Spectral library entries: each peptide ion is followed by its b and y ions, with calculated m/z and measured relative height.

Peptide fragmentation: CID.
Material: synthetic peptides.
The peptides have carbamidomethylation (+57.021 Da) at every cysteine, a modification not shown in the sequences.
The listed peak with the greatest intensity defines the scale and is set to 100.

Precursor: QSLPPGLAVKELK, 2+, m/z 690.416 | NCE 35
216.0979[6] (b2),260.1969[17] (y2),329.1819[25] (b3),344.2236[4] (y6^2),389.2395[9] (y3),426.2347[9] (b4),429.2764[14] (y8^2),477.8028[11] (y9^2),496.3004[6] (b10^2),517.3344[23] (y4),
523.2875[8] (b5),526.3292[89] (y10^2),580.3090[10] (b6),582.8712[44] (y11^2),616.4028[24] (y5),617.3637[37] (b12^2),626.3872[96] (y12^2),693.3930[1] (b7),764.4301[12] (b8),800.5240[13] (y7),
857.5455[33] (y8),863.4985[17] (b9),954.5983[26] (y9),991.5935[8] (b10),1051.6510[100] (y10),1120.6361[16] (b11),1164.7351[16] (y11),1233.7201[49] (b12),1251.7671[14] (y12)

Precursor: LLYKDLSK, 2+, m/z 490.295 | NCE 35
147.1128[4] (y1),227.1754[15] (b2),234.1448[4] (y2),317.1840[1] (b5^2),347.2289[30] (y3),377.2107[35] (y6^2),390.2387[7] (b3),417.2420[5] (b7^2),433.7527[36] (y7^2),462.2558[47] (y4),
518.3337[3] (b4),590.3508[16] (y5),633.3607[29] (b5),746.4447[4] (b6),753.4141[100] (y6),833.4767[10] (b7),866.4982[7] (y7)

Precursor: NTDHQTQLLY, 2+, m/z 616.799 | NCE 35
182.0812[5] (y1),216.0979[2] (b2),295.1652[17] (y2),331.1248[1] (b3),349.1486[1] (b6^2),408.2493[9] (y3),413.1779[4] (b7^2),468.1837[4] (b4),469.7200[46] (b8^2),509.2536[22] (y8^2),
526.2620[100] (b9^2),536.3079[8] (y4),559.7775[6] (y9^2),596.2423[21] (b5),637.3555[2] (y5),697.2900[4] (b6),765.4141[2] (y6),825.3486[15] (b7),902.4730[2] (y7),938.4326[40] (b8),
1017.5000[5] (y8),1051.5167[18] (b9),1118.5476[1] (y9)

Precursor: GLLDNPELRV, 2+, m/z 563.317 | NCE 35
171.1128[5] (b2),274.1874[26] (y2),284.1969[14] (b3),307.1870[1] (y5^2),364.2085[3] (y6^2),387.2714[11] (y3),399.2238[21] (b4),421.7220[1] (y7^2),478.2640[94] (y8^2),504.7773[100] (b9^2),
513.2667[30] (b5),516.3140[3] (y4),534.8060[8] (y9^2),610.3195[2] (b6),613.3668[85] (y5),727.4097[43] (y6),739.3621[5] (b7),842.4366[50] (y7),852.4462[18] (b8),955.5208[13] (y8),
1008.5472[2] (b9)

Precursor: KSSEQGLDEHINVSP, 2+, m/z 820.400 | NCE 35
302.1711[1] (y3),303.1663[1] (b3),398.2034[1] (y7^2),416.2140[1] (y4),423.2036[1] (b8^2),432.2089[1] (b4),512.2589[1] (y9^2),529.2980[1] (y5),540.7697[1] (y10^2),556.2543[4] (b10^2),
560.2675[1] (b5),612.7964[3] (b11^2),617.2889[1] (b6),666.3569[2] (y6),669.8179[22] (b12^2),712.8362[2] (y13^2),719.3521[77] (b13^2),730.3730[4] (b7),756.3522[5] (y14^2),762.8681[100] (b14^2),
795.3995[5] (y7),845.4000[8] (b8),910.4265[2] (y8),974.4425[2] (b9),1023.5106[1] (y9),1080.5320[1] (y10),1111.5015[3] (b10),1208.5906[1] (y11),1224.5854[8] (b11),1337.6332[1] (y12),
1338.6284[1] (b12),1437.6969[1] (b13),1511.6973[1] (y14),1524.7289[1] (b14)

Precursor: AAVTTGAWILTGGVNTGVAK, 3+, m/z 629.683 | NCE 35
218.1499[2] (y2),242.1499[10] (b3),295.1689[1] (y6^2),317.2183[1] (y3),343.1976[9] (b4),373.2138[1] (y8^2),374.2398[1] (y4),444.2453[9] (b5),452.2484[4] (y10^2),475.2875[2] (y5),
501.2667[5] (b6),565.3324[6] (y12^2),572.3038[9] (b7),589.3304[12] (y6),688.3988[4] (y7),693.8906[1] (y14^2),722.4014[19] (y15^2),745.4203[8] (y8),758.3832[100] (b8),772.9252[25] (y16^2),
802.4418[12] (y9),871.4672[9] (b9),903.4894[8] (y10),908.5018[2] (y19^2),984.5513[6] (b10),1016.5735[3] (y11),1085.5990[2] (b11),1129.6576[1] (y12),1142.6205[1] (b12),1199.6418[2] (b13),
1315.7368[1] (y13)

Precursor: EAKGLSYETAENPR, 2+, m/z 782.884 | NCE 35
272.1717[10] (y2),329.1819[2] (b3),375.1951[1] (b7^2),386.2034[24] (b4),386.2146[24] (y3),490.2276[1] (y8^2),490.2402[1] (b9^2),499.2875[18] (b5),515.2573[14] (y4),525.7587[1] (b10^2),
586.2944[28] (y5),586.3195[28] (b6),590.2800[1] (b11^2),590.2856[1] (y10^2),618.7964[1] (y11^2),682.8439[84] (y12^2),687.3420[41] (y6),718.3624[63] (y13^2),749.3828[9] (b7),816.3846[38] (y7),
878.4254[6] (b8),979.4479[55] (y8),979.4731[55] (b9),1050.5103[7] (b10),1066.4800[100] (y9),1179.5529[36] (b11),1179.5641[36] (y10),1236.5854[73] (y11),1293.5957[12] (b12),1364.6804[1] (y12),
1390.6486[1] (b13),1435.7175[1] (y13)

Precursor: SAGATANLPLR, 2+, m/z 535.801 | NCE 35
159.0764[3] (b2),175.1190[4] (y1),216.0979[12] (b3),287.1350[19] (b4),288.2030[4] (y2),306.6950[1] (y5^2),342.2136[1] (y6^2),385.2558[100] (y3),388.1827[13] (b5),392.7374[5] (y7^2),
456.7667[34] (y9^2),459.2198[10] (b6),492.2853[4] (y10^2),498.3398[26] (y4),573.2627[6] (b7),612.3828[50] (y5),683.4199[57] (y6),686.3468[32] (b8),783.3995[1] (b9),784.4676[82] (y7),
855.5047[6] (y8),896.4836[5] (b10),912.5261[24] (y9),983.5632[1] (y10)

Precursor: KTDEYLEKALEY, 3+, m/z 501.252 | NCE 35
173.0921[1] (b3^2),182.0812[17] (y1),230.1499[1] (b2),237.6134[1] (b4^2),311.1237[3] (y2),312.1736[1] (y5^2),319.1450[1] (b5^2),345.1768[2] (b3),375.6871[4] (b6^2),376.6949[1] (y6^2),
424.2078[2] (y3),433.2369[3] (y7^2),440.2083[2] (b7^2),474.2195[2] (b4),504.2558[1] (b8^2),514.7686[1] (y8^2),539.7744[3] (b9^2),579.2899[1] (y9^2),596.3164[13] (b10^2),623.3399[2] (y5),
636.8033[1] (y10^2),637.2828[7] (b5),660.8377[100] (b11^2),687.3272[6] (y11^2),750.3668[2] (b6),752.3825[5] (y6),865.4666[1] (y7),879.4094[3] (b7),1078.5415[1] (b9),1191.6256[1] (b10)